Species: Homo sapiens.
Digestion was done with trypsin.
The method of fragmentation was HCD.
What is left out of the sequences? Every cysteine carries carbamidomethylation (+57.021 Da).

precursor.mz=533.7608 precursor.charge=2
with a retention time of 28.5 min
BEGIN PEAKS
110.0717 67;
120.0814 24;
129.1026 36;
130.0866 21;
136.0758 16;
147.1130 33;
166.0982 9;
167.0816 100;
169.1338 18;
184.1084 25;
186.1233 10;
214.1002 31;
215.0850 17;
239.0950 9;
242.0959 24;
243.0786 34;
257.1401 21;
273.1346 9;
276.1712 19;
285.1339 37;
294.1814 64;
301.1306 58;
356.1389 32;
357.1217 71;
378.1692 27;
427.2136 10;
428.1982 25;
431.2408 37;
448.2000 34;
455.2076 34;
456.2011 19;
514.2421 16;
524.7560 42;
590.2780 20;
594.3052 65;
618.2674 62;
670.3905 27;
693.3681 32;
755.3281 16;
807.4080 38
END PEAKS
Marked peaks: 147.1130 is y(1), 294.1814 is y(2), 431.2408 is y(3), 594.3052 is y(4), 693.3681 is y(5), 807.4080 is y(6), 129.1026 is y(1)-18, 130.0866 is y(1)-17, 276.1712 is y(2)-18, 242.0959 is b(2)-18, 243.0786 is b(2)-17, 356.1389 is b(3)-18, 357.1217 is b(3)-17, 455.2076 is b(4)-18, 618.2674 is b(5)-18, 755.3281 is b(6)-18, 378.1692 is b(6)-18^2, 524.7560 is precursor-18^2, 257.1401 is internal HF-28, 273.1346 is internal YH-28, 285.1339 is internal HF, 301.1306 is internal YH, 448.2000 is internal YHF, 514.2421 is internal NVYH, 110.0717 is imm. H, 120.0814 is imm. F, 136.0758 is imm. Y
Leading candidate: QMNVYHFK
Certainty: almost certain
Next best: none in contention
Formula: C49H71N13O12S
From protein: WD repeat domain phosphoinositide-interacting protein 1 (WIPI1, Q5MNZ9)
Taxon: Homo sapiens
Precursor neutral mass: 1065.507 Da